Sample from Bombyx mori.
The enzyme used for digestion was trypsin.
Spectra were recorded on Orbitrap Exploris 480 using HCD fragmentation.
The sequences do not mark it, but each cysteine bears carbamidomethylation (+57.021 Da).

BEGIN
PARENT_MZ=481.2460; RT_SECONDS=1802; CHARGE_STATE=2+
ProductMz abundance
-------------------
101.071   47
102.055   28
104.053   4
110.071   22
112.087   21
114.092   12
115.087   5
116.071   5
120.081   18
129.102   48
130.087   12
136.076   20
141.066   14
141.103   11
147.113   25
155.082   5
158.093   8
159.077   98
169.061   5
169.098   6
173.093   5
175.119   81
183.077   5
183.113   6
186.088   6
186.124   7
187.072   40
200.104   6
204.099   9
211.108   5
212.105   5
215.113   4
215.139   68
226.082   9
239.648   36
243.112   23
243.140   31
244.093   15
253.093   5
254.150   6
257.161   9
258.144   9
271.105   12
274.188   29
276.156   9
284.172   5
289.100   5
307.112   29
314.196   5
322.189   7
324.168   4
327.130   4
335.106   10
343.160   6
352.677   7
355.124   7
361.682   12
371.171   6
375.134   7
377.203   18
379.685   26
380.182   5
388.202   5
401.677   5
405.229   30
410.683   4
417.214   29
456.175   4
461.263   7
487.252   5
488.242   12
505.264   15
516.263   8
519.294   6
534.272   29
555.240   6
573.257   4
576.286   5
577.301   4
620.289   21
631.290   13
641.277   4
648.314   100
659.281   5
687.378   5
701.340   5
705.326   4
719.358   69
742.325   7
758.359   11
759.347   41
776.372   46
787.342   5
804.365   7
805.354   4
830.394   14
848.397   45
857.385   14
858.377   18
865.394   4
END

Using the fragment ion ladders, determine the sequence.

With m/z 481.2460 and charge 2+, the precursor has a neutral mass of 960.477 Da.

We read the y series from the C-terminus, starting from water plus a proton (19.018):
y1 147.113: +128.095 = K
y2 276.156: +129.043 = E
y3 377.203: +101.047 = T
y4 505.264: +128.061 = Q
y5 620.289: +115.025 = D
y6 719.358: +99.069 = V
y7 848.397: +129.039 = E
Spacing between the final y ion and MH+: 113.09 = L/I

The peptide matched here is IEVDQTEK; its mass is calculated as 960.476 Da. Note that the steps do not separate L from I.

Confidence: firm
Annotation: y6 719.358, a2 215.139, y1-18 129.102, immonium Q 101.071, y7 848.397, immonium E 102.055, y1 147.113, y5 620.289, y3 377.203, y4 505.264, y7-18 830.394, y1-17 130.087, y2 276.156, y2-18 258.144, int(VDQ) 343.160, y4-18 487.252
Probably mixed in: DAQNEMVR [z=2] - y1 175.119, b2 187.072, y2 274.188, y3 405.229, y4 534.272, y5 648.314, y6 776.372